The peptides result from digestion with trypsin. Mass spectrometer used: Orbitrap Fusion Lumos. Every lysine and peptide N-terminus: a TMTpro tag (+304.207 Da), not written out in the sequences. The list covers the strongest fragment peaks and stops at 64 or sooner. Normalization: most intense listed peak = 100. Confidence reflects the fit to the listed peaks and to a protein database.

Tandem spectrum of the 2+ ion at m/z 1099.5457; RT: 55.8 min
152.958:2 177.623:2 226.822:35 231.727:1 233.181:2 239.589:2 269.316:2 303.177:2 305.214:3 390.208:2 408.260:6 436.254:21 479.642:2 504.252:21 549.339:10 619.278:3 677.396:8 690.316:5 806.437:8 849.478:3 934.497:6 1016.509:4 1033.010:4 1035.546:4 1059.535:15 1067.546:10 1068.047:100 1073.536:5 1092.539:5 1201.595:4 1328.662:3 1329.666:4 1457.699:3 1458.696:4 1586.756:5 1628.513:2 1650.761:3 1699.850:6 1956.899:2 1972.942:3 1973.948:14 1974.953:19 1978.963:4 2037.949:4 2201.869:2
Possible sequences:
#1 MIQEQTM[Oxidation]LNVADNSGAR (prob. 99%)
Formula: C83[13C]7H153N25[15N]2O32S2; Calculated mass: 2197.0792 Da; Explained intensity: 32%; Cleavages seen: 12 of 16; Observed mass: 2197.077 Da; Residues the ladder does not order: L8-V10, G15-R17
Peaks accounted for: [(436.254, "b1"), (504.252, "y5"), (549.339, "b2"), (1067.546, "p-CH4SO²⁺"), (806.437, "b4"), (677.396, "b3"), (408.260, "a1"), (934.497, "b5"), (690.316, "y7"), (1016.509, "y10"), (1458.696, "y14-CH4SO 13C"), (1035.546, "b6"), (619.278, "y6"), (1457.699, "y14-CH4SO"), (305.214, "cleaved tag"), (390.208, "y4"), (303.177, "y3")]